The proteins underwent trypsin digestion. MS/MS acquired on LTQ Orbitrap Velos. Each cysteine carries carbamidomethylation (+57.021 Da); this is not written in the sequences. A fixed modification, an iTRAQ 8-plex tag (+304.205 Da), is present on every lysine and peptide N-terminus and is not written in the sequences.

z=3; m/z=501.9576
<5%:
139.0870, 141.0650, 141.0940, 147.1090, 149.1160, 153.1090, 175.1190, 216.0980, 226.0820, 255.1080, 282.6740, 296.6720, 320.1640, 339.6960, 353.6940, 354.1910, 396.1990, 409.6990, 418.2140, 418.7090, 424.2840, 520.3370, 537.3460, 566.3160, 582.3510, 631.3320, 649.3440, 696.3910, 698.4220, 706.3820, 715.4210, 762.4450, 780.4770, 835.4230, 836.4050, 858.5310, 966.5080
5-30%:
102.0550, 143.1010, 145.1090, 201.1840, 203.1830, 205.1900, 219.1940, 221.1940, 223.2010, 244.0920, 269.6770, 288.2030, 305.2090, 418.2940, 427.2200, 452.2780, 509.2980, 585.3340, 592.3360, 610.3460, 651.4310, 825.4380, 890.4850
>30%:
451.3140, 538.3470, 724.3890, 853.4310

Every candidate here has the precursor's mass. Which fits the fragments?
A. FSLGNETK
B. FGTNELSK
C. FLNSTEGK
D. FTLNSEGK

The answer is B, FGTNELSK. Tally of matched b and y ions: 2 for A, 11 for B, 2 for C and 2 for D.

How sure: 0.99
What each peak is: 451.3140: y1 +K; 538.3470: y2 +S; 269.6770: y2 2+; 651.4310: y3 +L; 780.4770: y4 +E; 452.2780: b1 +F; 509.2980: b2 +G; 610.3460: b3 +T; 724.3890: b4 +N; 853.4310: b5 +E; 966.5080: b6 +L; 520.3370: y2-H2O; 592.3360: b3-H2O; 706.3820: b4-H2O; 835.4230: b5-H2O; 836.4050: b5-NH3; 424.2840: a1; 582.3510: a3; 696.3910: a4; 825.4380: a5; 216.0980: int TN; 226.0820: int NE-H2O; 244.0920: int NE; 102.0550: imm E; 305.2090: intact tag